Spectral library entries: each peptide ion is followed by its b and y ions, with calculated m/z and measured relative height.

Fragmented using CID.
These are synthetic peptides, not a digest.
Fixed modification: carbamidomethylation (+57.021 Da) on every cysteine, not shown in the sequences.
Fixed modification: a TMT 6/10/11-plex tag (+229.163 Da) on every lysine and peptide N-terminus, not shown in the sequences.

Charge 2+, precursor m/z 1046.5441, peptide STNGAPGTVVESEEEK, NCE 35
317.202	2	b1+
376.276	10	y1+
418.250	4	b2+
505.318	11	y2+
532.293	13	b3+
589.314	31	b4+
634.361	12	y3+
660.351	64	b5+
716.872	2	y11++
757.404	1	b6+
763.404	6	y4+
814.426	4	b7+
850.436	30	y5+
915.473	10	b8+
979.478	17	y6+
1014.542	12	b9+
1078.547	20	y7+
1113.610	11	b10+
1177.615	10	y8+
1242.653	15	b11+
1278.663	5	y9+
1329.685	3	b12+
1335.684	6	y10+
1432.737	100	y11+
1458.727	5	b13+
1503.774	5	y12+
1560.795	9	y13+
1587.770	7	b14+
1674.838	3	y14+
1716.812	7	b15+
1775.886	3	y15+

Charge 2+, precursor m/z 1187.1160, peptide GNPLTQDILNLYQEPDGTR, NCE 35
333.188	11	y3+
401.235	24	b2+
448.215	2	y4+
498.287	8	b3+
539.762	2	y9++
545.268	47	y5+
611.371	23	b4+
674.310	12	y6+
712.419	16	b5+
767.381	1	y13++
802.369	14	y7+
840.478	17	b6+
938.476	4	y16++
955.505	100	b7+
965.432	34	y8+
987.002	2	y17++
1068.589	40	b8+
1078.516	19	y9+
1192.559	6	y10+
1295.716	26	b10+
1305.643	28	y11+
1408.800	28	b11+
1418.727	64	y12+
1533.754	19	y13+
1571.863	17	b12+
1661.813	10	y14+
1699.922	17	b13+
1762.861	20	y15+
1828.964	40	b14+
1875.945	2	y16+
1972.997	18	y17+

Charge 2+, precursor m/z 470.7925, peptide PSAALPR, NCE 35
175.119	21	y1+
272.172	13	y2+
327.223	2	b1+
385.256	15	y3+
414.255	10	b2+
456.293	22	y4+
485.292	12	b3+
527.330	12	y5+
556.329	56	b4+
614.362	14	y6+
669.413	100	b5+
766.466	12	b6+